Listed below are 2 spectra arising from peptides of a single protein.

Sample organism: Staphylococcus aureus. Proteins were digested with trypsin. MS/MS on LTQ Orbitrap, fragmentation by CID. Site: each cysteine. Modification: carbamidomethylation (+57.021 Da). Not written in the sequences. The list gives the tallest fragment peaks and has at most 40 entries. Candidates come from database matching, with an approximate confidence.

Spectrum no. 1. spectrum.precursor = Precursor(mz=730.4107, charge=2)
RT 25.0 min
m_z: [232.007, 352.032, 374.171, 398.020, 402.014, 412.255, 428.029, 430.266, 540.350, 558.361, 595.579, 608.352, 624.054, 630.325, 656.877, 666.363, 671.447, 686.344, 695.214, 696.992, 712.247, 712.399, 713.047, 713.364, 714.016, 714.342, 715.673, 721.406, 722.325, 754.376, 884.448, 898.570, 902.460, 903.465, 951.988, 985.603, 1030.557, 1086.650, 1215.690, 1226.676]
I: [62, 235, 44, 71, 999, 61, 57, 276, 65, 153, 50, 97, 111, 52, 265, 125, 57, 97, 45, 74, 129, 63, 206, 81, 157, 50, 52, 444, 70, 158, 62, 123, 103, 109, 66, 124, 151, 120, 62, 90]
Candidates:
#1 FPETSGIGIKPVSK (99%)
Fragment matches: b3 at 374.17 | y4-H2O at 412.26 | y4 at 430.27 | y5-H2O at 540.35 | y5 at 558.36 | y12++ at 608.35 | y13++ at 656.88 | y6 at 671.45 | b7-H2O at 714.34 | p-H2O++ at 721.41 | b9-H2O at 884.45 | y9 at 898.57 | b9 at 902.46 | b9 13C at 903.47 | y10 at 985.60 | b10 at 1030.56 | y11 at 1086.65 | y12 at 1215.69 | b12 at 1226.68

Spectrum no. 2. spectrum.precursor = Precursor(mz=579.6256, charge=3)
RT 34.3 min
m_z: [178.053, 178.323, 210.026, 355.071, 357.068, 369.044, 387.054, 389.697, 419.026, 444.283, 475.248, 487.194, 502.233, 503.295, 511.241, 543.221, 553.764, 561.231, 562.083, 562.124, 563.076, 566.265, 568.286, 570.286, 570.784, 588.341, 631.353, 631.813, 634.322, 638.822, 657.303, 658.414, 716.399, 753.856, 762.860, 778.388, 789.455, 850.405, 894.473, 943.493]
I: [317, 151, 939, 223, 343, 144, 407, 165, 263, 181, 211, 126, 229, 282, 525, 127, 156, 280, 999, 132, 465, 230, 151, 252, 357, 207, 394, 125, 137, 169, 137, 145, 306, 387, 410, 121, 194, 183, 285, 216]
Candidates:
#1 VIDFLQNEM(ox)GATNIR (99%)
Fragment matches: y7++ at 389.70 | y9-H2O++ at 502.23 | y4 at 503.30 | y9++ at 511.24 | y10-H2O++ at 566.27 | b5 at 588.34 | y6 at 631.35 | y11++ at 631.81 | b6 at 716.40 | y13-H2O++ at 753.86 | y13++ at 762.86 | y7 at 778.39

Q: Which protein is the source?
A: Isocitrate dehydrogenase [NADP] (icd, P65099).

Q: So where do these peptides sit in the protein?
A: VIDFLQNEMGATNIR (165-179), FPETSGIGIKPVSK (180-193).

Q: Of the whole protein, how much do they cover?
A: 29 of 422 amino acid residues (7%).